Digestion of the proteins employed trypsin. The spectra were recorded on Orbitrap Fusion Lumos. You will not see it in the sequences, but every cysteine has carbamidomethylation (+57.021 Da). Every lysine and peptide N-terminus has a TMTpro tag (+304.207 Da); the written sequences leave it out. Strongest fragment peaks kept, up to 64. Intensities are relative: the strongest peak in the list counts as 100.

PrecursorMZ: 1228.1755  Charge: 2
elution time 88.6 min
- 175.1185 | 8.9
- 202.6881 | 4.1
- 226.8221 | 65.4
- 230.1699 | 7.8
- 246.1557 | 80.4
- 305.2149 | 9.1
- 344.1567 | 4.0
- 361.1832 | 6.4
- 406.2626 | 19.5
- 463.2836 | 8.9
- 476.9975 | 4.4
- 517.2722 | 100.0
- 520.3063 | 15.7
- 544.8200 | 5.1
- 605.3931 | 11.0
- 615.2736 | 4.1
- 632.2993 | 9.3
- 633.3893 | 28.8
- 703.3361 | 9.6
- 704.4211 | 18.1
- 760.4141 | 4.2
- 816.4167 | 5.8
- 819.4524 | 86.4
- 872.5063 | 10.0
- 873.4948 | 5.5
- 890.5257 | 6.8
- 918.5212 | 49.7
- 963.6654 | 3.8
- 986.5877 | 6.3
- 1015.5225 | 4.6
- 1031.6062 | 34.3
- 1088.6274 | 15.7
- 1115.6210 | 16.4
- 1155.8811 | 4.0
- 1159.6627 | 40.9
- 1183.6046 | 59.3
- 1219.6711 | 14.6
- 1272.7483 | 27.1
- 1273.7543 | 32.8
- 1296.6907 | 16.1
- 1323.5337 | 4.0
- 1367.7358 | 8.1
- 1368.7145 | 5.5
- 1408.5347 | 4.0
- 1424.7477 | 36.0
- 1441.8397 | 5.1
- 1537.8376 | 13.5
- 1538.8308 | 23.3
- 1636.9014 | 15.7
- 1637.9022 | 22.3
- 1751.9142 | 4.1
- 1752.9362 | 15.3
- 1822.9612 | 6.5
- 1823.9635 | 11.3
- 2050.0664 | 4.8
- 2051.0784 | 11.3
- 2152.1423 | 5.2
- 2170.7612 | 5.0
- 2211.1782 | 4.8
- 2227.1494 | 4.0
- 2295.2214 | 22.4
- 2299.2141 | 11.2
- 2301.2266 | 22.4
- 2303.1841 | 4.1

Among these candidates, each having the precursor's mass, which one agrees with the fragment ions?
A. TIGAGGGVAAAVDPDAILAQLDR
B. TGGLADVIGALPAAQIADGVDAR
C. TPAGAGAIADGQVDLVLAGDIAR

Option: B; peptide: TGGLADVIGALPAAQIADGVDAR.

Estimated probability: 99%
Ion assignments: {"y1": 175.1185, "y2": 246.1557, "tag ion": 305.2149, "y3-NH3": 344.1567, "y3": 361.1832, "b1": 406.2626, "b2": 463.2836, "y5": 517.2722, "b3": 520.3063, "a4": 605.3931, "y6-NH3": 615.2736, "y6": 632.2993, "b4": 633.3893, "y7": 703.3361, "b5": 704.4211, "y16-H2O^2+": 760.4141, "y8": 816.4167, "b6": 819.4524, "a7": 890.5257, "b7": 918.5212, "y10": 1015.5225, "b8": 1031.6062, "b9": 1088.6274, "b10": 1159.6627, "y12": 1183.6046, "precursor-NH3^2+": 1219.6711, "b11": 1272.7483, "b11 isotope": 1273.7543, "y13": 1296.6907, "y14": 1367.7358, "y15": 1424.7477, "y16": 1537.8376, "y16 isotope": 1538.8308, "y17": 1636.9014, "y17 isotope": 1637.9022, "y18": 1751.9142, "y19": 1822.9612, "y19 isotope": 1823.9635}